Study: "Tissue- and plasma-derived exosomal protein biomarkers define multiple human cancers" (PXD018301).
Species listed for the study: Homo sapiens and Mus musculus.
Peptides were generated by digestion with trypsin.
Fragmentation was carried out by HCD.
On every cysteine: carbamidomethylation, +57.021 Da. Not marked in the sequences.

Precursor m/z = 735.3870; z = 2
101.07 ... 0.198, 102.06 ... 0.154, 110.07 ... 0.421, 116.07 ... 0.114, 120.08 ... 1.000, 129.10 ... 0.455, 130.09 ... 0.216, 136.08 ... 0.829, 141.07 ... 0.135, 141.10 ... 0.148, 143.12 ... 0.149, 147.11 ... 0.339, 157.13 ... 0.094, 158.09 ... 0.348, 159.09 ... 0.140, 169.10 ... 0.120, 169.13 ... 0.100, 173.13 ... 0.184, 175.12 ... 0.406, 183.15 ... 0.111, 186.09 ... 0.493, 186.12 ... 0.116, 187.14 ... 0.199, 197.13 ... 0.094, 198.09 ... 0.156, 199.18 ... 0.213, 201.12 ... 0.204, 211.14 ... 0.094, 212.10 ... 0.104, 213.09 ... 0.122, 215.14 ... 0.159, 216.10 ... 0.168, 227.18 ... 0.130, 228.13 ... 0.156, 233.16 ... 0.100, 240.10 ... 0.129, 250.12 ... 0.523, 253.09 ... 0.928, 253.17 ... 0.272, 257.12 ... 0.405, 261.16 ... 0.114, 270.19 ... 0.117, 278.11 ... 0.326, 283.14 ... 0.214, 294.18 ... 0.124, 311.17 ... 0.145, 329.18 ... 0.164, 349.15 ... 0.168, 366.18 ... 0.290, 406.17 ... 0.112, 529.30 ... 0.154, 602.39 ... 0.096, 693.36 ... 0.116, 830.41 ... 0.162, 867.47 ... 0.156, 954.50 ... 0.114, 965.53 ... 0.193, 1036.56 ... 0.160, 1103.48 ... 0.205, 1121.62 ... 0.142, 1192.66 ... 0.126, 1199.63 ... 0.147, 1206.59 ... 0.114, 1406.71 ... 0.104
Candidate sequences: {"NYAGVFTDAGLTLK": "90%"}
Modified residues: none; Formula: C67H104N16O21; Theoretical neutral mass: 1468.7562 Da; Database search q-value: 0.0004; Protein match: Complement C3 (C3, Q2UVX4); Position in protein: 632-645; Neutral mass: 1468.759 Da; Order not shown by the fragments: N1-Y2, F6-D8, A9-L13
Ion assignments: y1 at 147.11 | y6 at 602.39 | y9 at 965.53 | y11 at 1121.62 | y12 at 1192.66 | b2 at 278.11 | b3 at 349.15 | b4 at 406.17 | y1-H2O at 129.10 | y1-NH3 at 130.09 | a2 at 250.12 | int(AGV) at 228.13 | imm F at 120.08 | imm Y at 136.08